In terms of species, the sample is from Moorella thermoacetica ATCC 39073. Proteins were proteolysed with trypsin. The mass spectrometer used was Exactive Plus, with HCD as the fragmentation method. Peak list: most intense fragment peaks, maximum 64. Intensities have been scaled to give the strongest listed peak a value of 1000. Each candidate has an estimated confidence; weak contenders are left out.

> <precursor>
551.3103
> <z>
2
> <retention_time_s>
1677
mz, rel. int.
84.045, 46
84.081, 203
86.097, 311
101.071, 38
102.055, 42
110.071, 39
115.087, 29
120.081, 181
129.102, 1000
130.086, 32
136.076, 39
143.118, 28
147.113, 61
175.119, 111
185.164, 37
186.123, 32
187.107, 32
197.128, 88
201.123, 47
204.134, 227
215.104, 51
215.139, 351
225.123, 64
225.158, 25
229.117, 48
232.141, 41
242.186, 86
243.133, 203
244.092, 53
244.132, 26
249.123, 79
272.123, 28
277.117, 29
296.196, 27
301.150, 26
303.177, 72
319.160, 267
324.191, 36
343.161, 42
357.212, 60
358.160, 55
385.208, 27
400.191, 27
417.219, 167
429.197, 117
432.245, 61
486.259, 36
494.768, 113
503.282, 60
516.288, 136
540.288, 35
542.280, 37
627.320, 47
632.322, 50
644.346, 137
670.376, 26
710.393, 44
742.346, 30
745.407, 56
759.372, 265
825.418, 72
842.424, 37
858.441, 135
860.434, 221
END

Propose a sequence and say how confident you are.
LKDLEAIN[+0.9840]GK (confident, 99%)

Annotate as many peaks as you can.
immonium E-H2O = 84.045; immonium K-NH3 = 84.081; immonium L/I = 86.097; immonium E = 102.055; y1-H2O = 129.102; y1-NH3 = 130.086; y1 = 147.113; y2-H2O = 186.123; y2-NH3 = 187.107; y2 = 204.134; b2-NH3 = 225.158; b2 = 242.186; y3-H2O = 301.150; y3 = 319.160; b3 = 357.212; DLE internal = 358.160; DLEA internal = 429.197; y4 = 432.245; y5-NH3 = 486.259; y9(2+) = 494.768; y5 = 503.282; y6 = 632.322; b6 = 670.376; y7 = 745.407; y8-H2O = 842.424; y8 = 860.434

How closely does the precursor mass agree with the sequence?
Against the calculated m/z of 551.3111, the error is -1.5 ppm.

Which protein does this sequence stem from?
Pyruvate, phosphate dikinase (Moth_0607, Q2RKV2), residues 71 to 80 (other genes whose proteins hold it: 1).

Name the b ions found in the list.
b2, b3 and b6.